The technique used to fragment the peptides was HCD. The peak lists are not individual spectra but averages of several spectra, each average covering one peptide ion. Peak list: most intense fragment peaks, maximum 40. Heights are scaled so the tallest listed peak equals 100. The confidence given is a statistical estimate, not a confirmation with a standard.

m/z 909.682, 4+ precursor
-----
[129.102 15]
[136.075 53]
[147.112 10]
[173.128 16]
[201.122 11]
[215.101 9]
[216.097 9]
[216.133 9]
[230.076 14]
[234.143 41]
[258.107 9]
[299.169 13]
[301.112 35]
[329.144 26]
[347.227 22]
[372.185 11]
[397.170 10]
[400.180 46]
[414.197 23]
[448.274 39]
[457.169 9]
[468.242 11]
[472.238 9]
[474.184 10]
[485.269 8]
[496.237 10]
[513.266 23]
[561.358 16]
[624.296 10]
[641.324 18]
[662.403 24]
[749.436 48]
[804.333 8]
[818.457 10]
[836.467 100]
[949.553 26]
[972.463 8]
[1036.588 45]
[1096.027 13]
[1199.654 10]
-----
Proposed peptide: VDNALQSGNSQESVTEQDSK[Oxidation]DSTYSLSSTLTLSK
Posterior probability: 90%
Could also be: none in contention
Mods: oxidation on K20
Elemental formula: C148H243N41O65
Monoisotopic mass: 3634.6970 Da
Matched intensity: 92%
Stretches of unproven order: V1-D2, S7-T23
Labelled peaks:
-----
[129.102 15] y1-H2O
[136.075 53] imm(Y)
[147.112 10] y1
[173.128 16] int(VT-CO)
[201.122 11] int(VT)
[215.101 9] b2
[216.097 9] int(QS)
[216.133 9] y2-H2O
[230.076 14] int(DN)
[234.143 41] y2
[258.107 9] int(QE)
[299.169 13] int(NAL)
[301.112 35] int(DNA)
[329.144 26] b3
[347.227 22] y3
[372.185 11] a4
[397.170 10] unknown
[400.180 46] b4
[414.197 23] int(DNAL)
[448.274 39] y4
[457.169 9] unknown
[468.242 11] unknown
[472.238 9] unknown
[474.184 10] int(TEQD)
[485.269 8] a5
[496.237 10] b5-NH3
[513.266 23] b5
[561.358 16] y5
[624.296 10] b6-NH3
[641.324 18] b6
[662.403 24] y6
[749.436 48] y7
[804.333 8] unknown
[818.457 10] y8-H2O
[836.467 100] y8
[949.553 26] y9
[972.463 8] unknown
[1036.588 45] y10
[1096.027 13] unknown
[1199.654 10] y11
-----